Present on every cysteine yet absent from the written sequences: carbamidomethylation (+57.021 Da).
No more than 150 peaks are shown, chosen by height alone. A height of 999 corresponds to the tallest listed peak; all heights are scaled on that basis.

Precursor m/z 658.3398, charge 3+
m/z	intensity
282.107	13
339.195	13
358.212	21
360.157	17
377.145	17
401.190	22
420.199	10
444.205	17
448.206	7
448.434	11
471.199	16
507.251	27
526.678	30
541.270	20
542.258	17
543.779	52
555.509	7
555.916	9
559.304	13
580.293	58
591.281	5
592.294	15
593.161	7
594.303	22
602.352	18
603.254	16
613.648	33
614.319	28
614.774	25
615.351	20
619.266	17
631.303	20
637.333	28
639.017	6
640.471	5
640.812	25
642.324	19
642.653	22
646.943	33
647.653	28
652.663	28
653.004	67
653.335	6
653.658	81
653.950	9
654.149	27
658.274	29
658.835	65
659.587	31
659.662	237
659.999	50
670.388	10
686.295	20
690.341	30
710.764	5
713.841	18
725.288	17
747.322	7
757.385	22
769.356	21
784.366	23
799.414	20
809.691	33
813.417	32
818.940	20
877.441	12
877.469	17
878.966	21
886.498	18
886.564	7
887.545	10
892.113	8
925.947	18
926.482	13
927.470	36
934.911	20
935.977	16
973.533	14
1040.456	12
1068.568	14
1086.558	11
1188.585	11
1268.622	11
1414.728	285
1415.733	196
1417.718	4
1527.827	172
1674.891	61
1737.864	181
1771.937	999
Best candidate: NSPFLVQTDNSRPQEIK [90%]
Modified residues: none
Molecular formula: C85H137N25O29
Precursor error: -1.9 ppm
Cleavages seen: 6 of 16
Source protein: Uncharacterized protein (Fjoh_0865, A5FLM0)
Location: 312-328
Species: Flavobacterium johnsoniae
Measured neutral mass: 1971.998 Da
Residues the ladder does not order: N1-S2, V6-Q7, D9-K17
Peak assignments:
b3-NH3+: 282.107
internal-PFL: 358.212
b5-H2O+: 541.270
b5-NH3+: 542.258
y9++: 543.779
y10++: 594.303
p-NH3+++: 652.663
b14-NH3++: 784.366
y15-H2O++: 877.469
y9+: 1086.558
y12+: 1414.728
y12+ M+1: 1415.733
y13+: 1527.827
y14+: 1674.891
y15+: 1771.937

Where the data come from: Sample source (organism): Flavobacterium johnsoniae. Sample details: medium: CYE medium. Digestion of the proteins employed trypsin. Data acquired on timsTOF Pro.